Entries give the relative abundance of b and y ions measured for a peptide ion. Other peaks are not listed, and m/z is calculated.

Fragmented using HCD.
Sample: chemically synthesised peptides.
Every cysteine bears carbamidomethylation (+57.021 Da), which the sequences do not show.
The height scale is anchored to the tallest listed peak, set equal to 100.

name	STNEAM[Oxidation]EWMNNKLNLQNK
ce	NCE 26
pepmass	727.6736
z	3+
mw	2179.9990
#m/z,height,label
147.113,4,y1
189.087,30,b2
261.156,11,y2
389.214,7,y3
432.173,15,b4
502.298,4,y4
543.307,11,y9^2
608.827,19,y10^2
616.341,11,y5
701.867,26,y11^2
729.425,11,y6
766.388,33,y12^2
839.906,56,y13^2
875.424,100,y14^2
939.945,44,y15^2
996.967,89,y16^2
1085.606,7,y9

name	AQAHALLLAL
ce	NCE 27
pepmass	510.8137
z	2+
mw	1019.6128
#m/z,height,label
132.102,45,y1
200.103,2,b2
203.139,66,y2
316.223,5,y3
353.206,7,b7^2
408.199,3,b4
409.748,21,b8^2
445.266,8,b9^2
479.236,7,b5
592.320,20,b6
705.404,79,b7
818.488,100,b8
821.524,1,y8
889.525,50,b9

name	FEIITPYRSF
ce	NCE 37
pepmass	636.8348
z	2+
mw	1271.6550
#m/z,height,label
166.086,2,y1
253.118,1,y2
277.118,100,b2
335.171,5,y5^2
390.202,13,b3
409.219,4,y3
572.283,4,y4
669.336,48,y5
770.383,42,y6
883.467,36,y7
996.551,21,y8
1125.594,3,y9